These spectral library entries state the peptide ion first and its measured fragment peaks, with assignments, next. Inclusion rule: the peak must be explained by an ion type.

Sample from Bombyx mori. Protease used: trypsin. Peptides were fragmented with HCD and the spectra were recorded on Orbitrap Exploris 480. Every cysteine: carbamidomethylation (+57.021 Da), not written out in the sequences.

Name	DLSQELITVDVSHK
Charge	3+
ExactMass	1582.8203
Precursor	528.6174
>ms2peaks
177.1039;6 <y3-H2O^2>,
201.1247;100 <a2>,
229.1196;15 <b2>,
284.1721;11 <y2>,
345.1431;20 <int SQE>,
371.2050;13 <y3>,
458.2249;8 <int LSQE>,
470.2777;9 <y4>,
573.2600;5 <b5>,
585.3064;15 <y5>,
684.3730;11 <y6>,
767.4201;5 <y7-H2O>,
785.4215;33 <y7>,
898.5021;15 <y8>,
1011.5881;7 <y9>,
1140.6393;6 <y10>
END
Confidence: 0.99

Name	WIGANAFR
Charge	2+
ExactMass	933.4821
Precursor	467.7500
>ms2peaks
112.0882;4 <immonium R-NH3>,
120.0816;48 <immonium F>,
158.0937;6 <y1-NH3>,
159.0932;59 <immonium W>,
175.1202;27 <y1>,
242.1518;4 <int IGA>,
243.1112;5 <int GAN>,
272.1776;60 <a2>,
305.1636;8 <y2-NH3>,
314.1482;4 <int GANA>,
490.2422;4 <y4-NH3>,
507.2735;7 <y4>,
578.3123;10 <y5>,
618.3022;4 <y6-NH3>,
635.3304;100 <y6>,
748.4149;32 <y7>
END
Confidence: 0.99

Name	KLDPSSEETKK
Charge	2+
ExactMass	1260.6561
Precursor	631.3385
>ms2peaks
147.1140;19 <y1>,
224.1766;7 <b2-H2O>,
225.1606;5 <b2-NH3>,
230.1509;5 <int TK>,
242.1889;9 <b2>,
262.1523;4 <b5-H2O^2>,
275.2105;6 <y2>,
329.2209;6 <a3>,
339.2052;8 <b3-H2O>,
340.1899;9 <b3-NH3>,
346.1270;3 <int SEE>,
357.2157;48 <b3>,
376.2570;11 <y3>,
453.2350;8 <y8^2>,
530.2107;4 <int PSSEE>,
622.3326;3 <prec-H2O^2>,
622.8327;7 <prec-NH3^2>,
721.3851;5 <y6>,
808.4174;5 <y7>,
886.4226;7 <b8>,
887.4444;8 <y8-H2O>,
905.4631;100 <y8>,
987.4764;8 <b9>,
1002.4858;5 <y9-H2O>,
1020.4872;32 <y9>,
1115.5665;8 <b10>,
1133.5759;19 <y10>
END
Confidence: 0.99

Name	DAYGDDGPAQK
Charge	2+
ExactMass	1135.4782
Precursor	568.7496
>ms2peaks
129.1031;23 <y1-H2O>,
130.0873;6 <y1-NH3>,
136.0767;100 <immonium Y>,
147.1139;12 <y1>,
159.0776;29 <a2>,
187.0728;10 <b2>,
193.0990;2 <int YG-CO>,
221.0932;5 <int YG>,
226.1202;8 <int GPA>,
257.1628;3 <y2-H2O>,
258.1468;11 <y2-NH3>,
275.1732;5 <y2>,
297.1584;3 <int PAQ>,
308.1619;2 <y6^2>,
336.1232;3 <int YGD>,
354.1812;2 <int GPAQ>,
443.2624;7 <y4>,
483.2592;2 <y5-NH3>,
500.2858;16 <y5>,
615.3142;9 <y6>,
730.3418;11 <y7>,
769.3535;3 <y8-H2O>,
787.3636;37 <y8>,
950.4293;10 <y9>
END
Confidence: 0.99